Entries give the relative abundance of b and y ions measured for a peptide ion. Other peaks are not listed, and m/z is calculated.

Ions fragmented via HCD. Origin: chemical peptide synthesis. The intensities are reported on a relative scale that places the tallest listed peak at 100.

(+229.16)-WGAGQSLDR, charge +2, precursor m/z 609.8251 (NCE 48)
	(816.420 4) (b6)
	(803.401 10) (y8)
	(746.379 2) (y7)
	(729.388 17) (b5)
	(675.342 3) (y6)
	(601.330 23) (b4)
	(544.308 26) (b3)
	(490.262 5) (y4)
	(473.271 22) (b2)
	(416.250 17) (b1)
	(403.230 5) (y3)
	(290.146 8) (y2)
	(175.119 100) (y1)

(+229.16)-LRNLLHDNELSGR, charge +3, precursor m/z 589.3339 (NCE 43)
	(1040.512 9) (y9)
	(927.428 30) (y8)
	(839.566 18) (b5)
	(796.441 5) (b12++)
	(790.369 63) (y7)
	(726.482 16) (b4)
	(675.342 94) (y6)
	(667.873 21) (b9++)
	(613.398 13) (b3)
	(603.351 37) (b8++)
	(561.299 21) (y5)
	(546.330 70) (b7++)
	(499.355 8) (b2)
	(488.816 19) (b6++)
	(464.218 18) (y8++)
	(432.257 56) (y4)
	(420.287 19) (b5++)
	(363.745 27) (b4++)
	(343.254 20) (b1)
	(319.172 29) (y3)
	(307.203 58) (b3++)
	(250.181 33) (b2++)
	(232.140 19) (y2)
	(175.119 100) (y1)

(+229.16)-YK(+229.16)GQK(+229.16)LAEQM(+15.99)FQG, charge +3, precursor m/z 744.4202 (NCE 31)
	(1014.581 30) (b11++)
	(941.047 62) (b10++)
	(935.571 4) (b4)
	(920.014 4) (y12++)
	(867.529 100) (b9++)
	(803.500 76) (b8++)
	(750.491 4) (b2)
	(738.979 30) (b7++)
	(703.460 38) (b6++)
	(646.918 30) (b5++)
	(626.260 4) (y5)
	(498.202 6) (y4)
	(468.289 8) (b4++)
	(404.260 2) (b3++)
	(393.234 4) (b1)
	(375.749 10) (b2++)
	(351.166 22) (y3)
	(204.098 38) (y2)

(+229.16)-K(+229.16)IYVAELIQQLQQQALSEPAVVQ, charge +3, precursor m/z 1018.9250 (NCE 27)
	(1516.950 1) (b9)
	(1454.849 3) (b22++)
	(1405.315 8) (b21++)
	(1388.892 4) (b8)
	(1355.781 5) (b20++)
	(1275.808 2) (b7)
	(1271.736 47) (b18++)
	(1207.215 17) (b17++)
	(1163.699 41) (b16++)
	(1107.156 36) (b15++)
	(1071.638 24) (b14++)
	(1041.557 1) (y10)
	(1033.681 1) (b5)
	(1007.609 18) (b13++)
	(962.644 2) (b4)
	(943.579 22) (b12++)
	(913.499 2) (y9)
	(879.550 23) (b11++)
	(842.462 5) (y8)
	(823.008 23) (b10++)
	(758.979 18) (b9++)
	(729.378 7) (y7)
	(700.512 2) (b2)
	(694.950 23) (b8++)
	(642.346 8) (y6)
	(638.407 15) (b7++)
	(587.428 1) (b1)
	(581.865 6) (b6++)
	(517.344 3) (b5++)
	(513.303 100) (y5)
	(481.826 2) (b4++)
	(350.760 2) (b2++)
	(345.213 7) (y3)
	(246.145 60) (y2)
	(147.076 36) (y1)

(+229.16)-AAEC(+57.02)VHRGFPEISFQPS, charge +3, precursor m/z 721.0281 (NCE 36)
	(1257.636 2) (b9)
	(979.991 12) (b15++)
	(915.962 10) (b14++)
	(897.445 2) (b6)
	(842.427 29) (b13++)
	(798.911 18) (b12++)
	(760.386 3) (b5)
	(742.369 73) (b11++)
	(678.346 2) (y6)
	(677.848 3) (b10++)
	(661.318 4) (b4)
	(629.322 20) (b9++)
	(555.787 3) (b8++)
	(527.277 6) (b7++)
	(501.287 6) (b3)
	(372.244 3) (b2)
	(331.161 1) (y3)
	(301.207 7) (b1)
	(203.103 100) (y2)
	(106.050 5) (y1)

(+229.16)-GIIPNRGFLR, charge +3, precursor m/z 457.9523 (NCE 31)
	(1084.646 2) (b8)
	(859.490 6) (y7)
	(724.456 8) (b5)
	(599.369 61) (b9++)
	(543.333 31) (y9++)
	(542.827 43) (b8++)
	(513.360 99) (b3)
	(492.293 51) (y4)
	(486.791 8) (y8++)
	(469.293 7) (b7++)
	(440.782 28) (b6++)
	(435.271 6) (y3)
	(430.248 12) (y7++)
	(400.276 100) (b2)
	(324.701 6) (y5++)
	(288.203 8) (y2)
	(287.192 7) (b1)
	(175.119 67) (y1)

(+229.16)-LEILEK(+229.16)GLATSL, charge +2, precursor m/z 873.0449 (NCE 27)
	(1402.835 5) (y11)
	(1273.793 6) (y10)
	(1184.766 3) (b6)
	(1160.709 7) (y9)
	(1047.625 7) (y8)
	(918.582 14) (y7)
	(827.508 15) (b5)
	(807.498 72) (b11++)
	(763.982 100) (b10++)
	(713.458 100) (b9++)
	(698.465 11) (b4)
	(677.939 62) (b8++)
	(621.397 9) (b7++)
	(592.886 27) (b6++)
	(585.381 17) (b3)
	(561.324 4) (y6)
	(504.303 1) (y5)
	(472.297 29) (b2)
	(391.219 2) (y4)
	(343.254 25) (b1)
	(320.182 3) (y3)
	(219.134 3) (y2)

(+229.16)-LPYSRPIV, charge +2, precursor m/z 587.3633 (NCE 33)
	(846.503 4) (b5)
	(831.472 91) (y7)
	(734.420 2) (y6)
	(690.402 5) (b4)
	(603.370 9) (b3)
	(571.356 3) (y5)
	(528.824 16) (b7++)
	(484.324 1) (y4)
	(472.282 2) (b6++)
	(440.307 1) (b2)
	(423.755 54) (b5++)
	(416.240 3) (y7++)
	(343.254 100) (b1)
	(328.223 12) (y3)
	(231.170 3) (y2)

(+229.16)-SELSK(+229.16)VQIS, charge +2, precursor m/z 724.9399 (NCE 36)
	(1132.677 5) (y8)
	(1102.687 3) (b6)
	(1003.619 10) (b5)
	(890.551 9) (y6)
	(803.519 5) (y5)
	(672.419 33) (b8++)
	(646.361 9) (b4)
	(615.877 100) (b7++)
	(559.329 12) (b3)
	(551.847 32) (b6++)
	(502.321 26) (y7++)
	(446.245 18) (b2)
	(317.202 7) (b1)

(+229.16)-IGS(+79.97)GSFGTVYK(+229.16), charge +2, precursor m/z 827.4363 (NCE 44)
	(1087.599 3) (y8)
	(943.545 3) (y6)
	(796.477 14) (y5)
	(739.455 6) (y4)
	(638.407 19) (y3)
	(539.339 68) (y2)
	(400.276 46) (b2)
	(376.276 100) (y1)
	(343.254 83) (b1)

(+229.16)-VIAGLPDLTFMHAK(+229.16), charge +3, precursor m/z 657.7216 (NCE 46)
	(1109.677 1) (b9)
	(1008.629 2) (b8)
	(963.528 2) (y6)
	(895.545 26) (b7)
	(862.481 4) (y5)
	(715.412 9) (y4)
	(683.465 59) (b5)
	(584.372 28) (y3)
	(570.381 100) (b4)
	(513.360 31) (b3)
	(447.313 72) (y2)
	(442.323 31) (b2)
	(376.276 43) (y1)
	(358.210 1) (y4++)
	(329.239 44) (b1)
	(292.690 19) (y3++)

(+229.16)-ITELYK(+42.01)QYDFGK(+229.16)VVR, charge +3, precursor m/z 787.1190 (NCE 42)
	(1673.921 4) (y11)
	(1510.858 7) (y10)
	(1425.746 4) (b9)
	(1340.752 12) (y9)
	(1212.694 16) (y8)
	(1147.656 6) (b7)
	(1093.119 3) (b14++)
	(1049.630 12) (y7)
	(1019.597 13) (b6)
	(1009.051 6) (y14++)
	(994.051 2) (b12++)
	(958.528 2) (y13++)
	(934.604 33) (y6)
	(894.006 4) (y12++)
	(849.492 40) (b5)
	(837.464 6) (y11++)
	(755.933 7) (y10++)
	(730.514 2) (y4)
	(686.429 79) (b4)
	(670.880 5) (y9++)
	(606.851 4) (y8++)
	(573.345 100) (b3)
	(525.319 3) (y7++)
	(467.805 89) (y6++)
	(444.302 24) (b2)
	(394.271 5) (y5++)
	(373.256 10) (y3)
	(365.760 2) (y4++)
	(343.254 53) (b1)
	(274.187 11) (y2)
	(175.119 66) (y1)